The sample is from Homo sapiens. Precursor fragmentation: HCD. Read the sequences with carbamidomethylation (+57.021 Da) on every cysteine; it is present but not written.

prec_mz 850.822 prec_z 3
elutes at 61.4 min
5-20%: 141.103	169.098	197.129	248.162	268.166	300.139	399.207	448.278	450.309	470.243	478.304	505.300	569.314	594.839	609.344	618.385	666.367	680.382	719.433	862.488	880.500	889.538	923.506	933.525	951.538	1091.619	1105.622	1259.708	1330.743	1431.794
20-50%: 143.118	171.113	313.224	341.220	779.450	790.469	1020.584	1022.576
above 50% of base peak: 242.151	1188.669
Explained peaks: 248.162 = y2; 448.278 = y4; 505.300 = y5; 618.385 = y6; 719.433 = y7; 790.469 = y8; 889.538 = y9; 1091.619 = y11; 1188.669 = y12; 594.839 = y12++; 1259.708 = y13; 1330.743 = y14; 1431.794 = y15; 1105.622 = y23++; 171.113 = b2; 242.151 = b3; 341.220 = b4; 143.118 = a2; 313.224 = a4; 141.103 = int(AP-CO); 169.098 = int(AP); 197.129 = int(VP); 268.166 = int(AVP); 300.139 = int(PAM); 399.207 = int(GPIM); 470.243 = int(PAMVA); 478.304 = int(PLGPI); 609.344 = int(PLGPIM)
First choice: AVAVPLGPIMAVTAAPAMVATLGTVTK - secure, 99%
Modifications: none; Theoretical neutral mass: 2549.4325 Da; Bond coverage: 15 of 26; Species: Homo sapiens; Order taken from the database: A1-V2, P5-V12, A17-M18, T24-V25, T26-K27